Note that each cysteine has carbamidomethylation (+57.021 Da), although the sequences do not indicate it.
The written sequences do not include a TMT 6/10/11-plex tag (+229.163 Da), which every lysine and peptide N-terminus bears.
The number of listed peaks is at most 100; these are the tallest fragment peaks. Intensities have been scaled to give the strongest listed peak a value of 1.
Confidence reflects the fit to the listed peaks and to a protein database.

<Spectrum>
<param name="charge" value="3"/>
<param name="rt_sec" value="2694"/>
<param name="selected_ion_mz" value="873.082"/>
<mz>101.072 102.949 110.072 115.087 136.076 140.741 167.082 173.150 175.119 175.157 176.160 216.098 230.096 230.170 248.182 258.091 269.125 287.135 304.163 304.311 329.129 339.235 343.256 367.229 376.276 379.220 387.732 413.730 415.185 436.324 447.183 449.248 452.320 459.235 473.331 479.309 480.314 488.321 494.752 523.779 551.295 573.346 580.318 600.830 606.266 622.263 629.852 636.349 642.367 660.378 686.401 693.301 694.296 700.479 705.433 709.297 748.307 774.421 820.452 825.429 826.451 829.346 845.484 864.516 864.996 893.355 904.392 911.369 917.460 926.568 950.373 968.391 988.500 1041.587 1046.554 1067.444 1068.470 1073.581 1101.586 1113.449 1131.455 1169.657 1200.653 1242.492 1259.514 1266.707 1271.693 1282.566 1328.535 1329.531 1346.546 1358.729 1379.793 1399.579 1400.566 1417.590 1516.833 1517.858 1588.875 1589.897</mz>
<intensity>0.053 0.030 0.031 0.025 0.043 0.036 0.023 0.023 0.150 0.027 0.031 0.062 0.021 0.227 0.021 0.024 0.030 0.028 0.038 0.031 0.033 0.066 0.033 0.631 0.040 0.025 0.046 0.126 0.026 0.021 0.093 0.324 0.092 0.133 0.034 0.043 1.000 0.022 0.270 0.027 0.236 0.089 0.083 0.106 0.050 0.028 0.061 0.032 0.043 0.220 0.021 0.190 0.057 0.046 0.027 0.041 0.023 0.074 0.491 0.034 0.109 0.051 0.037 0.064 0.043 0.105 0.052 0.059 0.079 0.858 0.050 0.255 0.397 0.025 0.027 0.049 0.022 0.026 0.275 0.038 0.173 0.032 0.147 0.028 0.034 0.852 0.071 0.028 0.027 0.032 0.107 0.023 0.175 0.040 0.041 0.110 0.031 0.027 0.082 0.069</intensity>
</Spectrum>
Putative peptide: LTESPCALVASQYGW[+31.9898]SGNMER, probability 0.90
Calculated monoisotopic mass: 2616.2151 Da | Share of listed intensity explained: 32% | Protein's organism: Rattus norvegicus | Observed mass: 2616.224 Da | Order not shown by the fragments: T2-E3, P5-C6, G17-M19
Peaks accounted for:
ion	m/z
b_7	988.500
b_8	1101.586
y_8	968.391
intact tag	230.170
b_4	660.378
y_6	693.301
y_9	1131.455
y_1	175.119
b_9	1200.653
y_12	1417.590
y_11	1346.546
y_7-18	893.355
y_7-18^2	447.183
b_3	573.346
b_6	917.460
b_10	1271.693
y_7	911.369
immonium Q	101.072
y_8-18	950.373
y_5	606.266
immonium Y	136.076
b_4-18	642.367
y_12-17	1400.566
y_12^2	709.297
y_12-18	1399.579
y_2	304.163
y_9-18	1113.449
y_10	1259.514
b_1	343.256
int PCA	329.129
y_11-17	1329.531
y_10-17	1242.492
y_2-17	287.135
y_11-18	1328.535
int TESP	415.185
b_11	1358.729

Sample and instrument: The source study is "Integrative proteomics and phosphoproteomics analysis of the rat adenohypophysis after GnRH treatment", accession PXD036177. organism=Rattus norvegicus. Experimental condition: material: adenohypophysis; multiplexed conditions: negative control and GnRH (gonadorelin) treated. Cleavage enzyme: trypsin. Note that the data were acquired on Q Exactive HF with HCD fragmentation.